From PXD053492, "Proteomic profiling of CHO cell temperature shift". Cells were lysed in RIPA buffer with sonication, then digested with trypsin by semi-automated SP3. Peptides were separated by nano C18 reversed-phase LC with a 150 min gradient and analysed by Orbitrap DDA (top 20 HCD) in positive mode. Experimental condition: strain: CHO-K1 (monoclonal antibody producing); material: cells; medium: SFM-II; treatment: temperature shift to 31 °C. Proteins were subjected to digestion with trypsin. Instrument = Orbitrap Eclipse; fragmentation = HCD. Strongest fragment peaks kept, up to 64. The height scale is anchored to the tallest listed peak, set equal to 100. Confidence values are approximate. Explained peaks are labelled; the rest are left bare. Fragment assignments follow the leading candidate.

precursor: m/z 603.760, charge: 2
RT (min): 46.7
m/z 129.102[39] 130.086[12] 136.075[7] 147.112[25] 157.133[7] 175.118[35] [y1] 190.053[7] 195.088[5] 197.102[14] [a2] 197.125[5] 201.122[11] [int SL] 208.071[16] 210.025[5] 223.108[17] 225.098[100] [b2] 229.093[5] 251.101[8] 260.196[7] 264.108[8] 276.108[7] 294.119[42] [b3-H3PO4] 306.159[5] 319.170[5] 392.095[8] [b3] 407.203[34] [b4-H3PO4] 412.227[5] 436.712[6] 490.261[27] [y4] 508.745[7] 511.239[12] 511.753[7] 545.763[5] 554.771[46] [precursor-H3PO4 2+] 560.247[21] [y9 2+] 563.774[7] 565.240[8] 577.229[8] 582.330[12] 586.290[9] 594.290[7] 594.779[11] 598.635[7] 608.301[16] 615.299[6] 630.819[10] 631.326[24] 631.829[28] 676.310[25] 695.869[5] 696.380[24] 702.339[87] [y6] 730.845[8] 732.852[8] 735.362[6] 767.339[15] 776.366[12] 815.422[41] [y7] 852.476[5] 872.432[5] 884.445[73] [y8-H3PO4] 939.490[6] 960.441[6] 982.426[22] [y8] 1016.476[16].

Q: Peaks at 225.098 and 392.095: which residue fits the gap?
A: The interval measures 166.997 and matches serine (S) with phosphorylation, residue mass 166.998.

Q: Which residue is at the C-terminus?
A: R = arginine.

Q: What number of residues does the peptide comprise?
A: The peptide is 10 residues long.

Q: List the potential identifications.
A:
  SHS[+79.9663]LPDSLDR: almost certain, 99%

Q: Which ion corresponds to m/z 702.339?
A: That's y6 at m/z 702.339, in other words the last 6 residues (PDSLDR), charge 1+.